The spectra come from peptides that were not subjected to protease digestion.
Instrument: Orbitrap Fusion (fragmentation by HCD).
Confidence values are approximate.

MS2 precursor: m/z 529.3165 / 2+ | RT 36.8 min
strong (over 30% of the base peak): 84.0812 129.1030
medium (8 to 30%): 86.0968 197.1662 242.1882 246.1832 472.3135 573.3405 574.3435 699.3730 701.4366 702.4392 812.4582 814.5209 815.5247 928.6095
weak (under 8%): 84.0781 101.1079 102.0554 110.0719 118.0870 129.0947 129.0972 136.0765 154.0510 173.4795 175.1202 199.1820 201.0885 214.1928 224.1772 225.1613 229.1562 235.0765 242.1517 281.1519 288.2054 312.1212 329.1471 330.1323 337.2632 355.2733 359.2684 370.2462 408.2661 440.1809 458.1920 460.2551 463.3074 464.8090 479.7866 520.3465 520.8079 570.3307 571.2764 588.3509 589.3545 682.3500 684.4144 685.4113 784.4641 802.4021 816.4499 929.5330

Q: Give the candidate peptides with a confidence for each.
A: KLQEAEIKV
Conf.: high, 99%

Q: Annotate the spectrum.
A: 118.0870 = y1; 246.1832 = y2; 359.2684 = y3; 816.4499 = y7; 929.5330 = y8; 242.1882 = b2; 370.2462 = b3; 570.3307 = b5; 699.3730 = b6; 812.4582 = b7; 229.1562 = y2-NH3; 224.1772 = b2-H2O; 225.1613 = b2-NH3; 682.3500 = b6-NH3; 101.1079 = a1; 214.1928 = a2; 784.4641 = a7; 520.8079 = parent-NH3++; 84.0812 = K-NH3 immonium; 86.0968 = L/I immonium; 102.0554 = E immonium
Looks chimeric with: KLIKGVERL [z=2] - 288.2054 = y2; 355.2733 = b3; 573.3405 = y5; 701.4366 = y6; 814.5209 = y7